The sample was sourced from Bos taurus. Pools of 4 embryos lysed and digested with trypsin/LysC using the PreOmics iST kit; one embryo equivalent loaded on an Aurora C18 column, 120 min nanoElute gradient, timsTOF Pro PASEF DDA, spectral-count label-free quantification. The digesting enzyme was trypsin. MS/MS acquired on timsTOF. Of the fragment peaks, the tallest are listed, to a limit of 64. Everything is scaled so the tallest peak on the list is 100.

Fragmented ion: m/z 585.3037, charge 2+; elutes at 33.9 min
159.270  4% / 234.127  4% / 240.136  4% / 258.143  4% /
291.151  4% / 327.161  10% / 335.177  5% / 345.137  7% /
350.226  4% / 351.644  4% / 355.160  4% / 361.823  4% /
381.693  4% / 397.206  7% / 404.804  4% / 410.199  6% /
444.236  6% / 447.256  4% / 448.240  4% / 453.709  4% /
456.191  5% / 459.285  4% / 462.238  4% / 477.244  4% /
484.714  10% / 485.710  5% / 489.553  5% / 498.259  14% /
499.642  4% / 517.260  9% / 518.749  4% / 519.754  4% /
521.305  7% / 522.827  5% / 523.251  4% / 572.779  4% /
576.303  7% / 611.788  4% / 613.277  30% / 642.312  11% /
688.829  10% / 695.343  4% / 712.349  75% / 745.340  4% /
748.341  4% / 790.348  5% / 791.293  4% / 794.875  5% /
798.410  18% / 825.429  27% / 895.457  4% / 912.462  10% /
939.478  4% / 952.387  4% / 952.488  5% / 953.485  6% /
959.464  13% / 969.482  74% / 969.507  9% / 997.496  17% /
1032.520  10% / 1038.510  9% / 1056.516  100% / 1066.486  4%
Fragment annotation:
1056.52	y10
712.35	y6
969.48	y9
613.28	y5
825.43	y7
327.16	b4-H2O
912.46	y8
1038.51	y10-H2O
397.21	y3
576.30	precursor-H2O++
240.14	b3-H2O
519.75	y10-H2O++
258.14	b3
Top hit: ISGSLVDTSYK (prob. 0.99)
PTMs: none
Molecular formula: C51H84N12O19
Error: -4.0 ppm
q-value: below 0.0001
Residues whose order the peaks leave open: D7-T8, S9-K11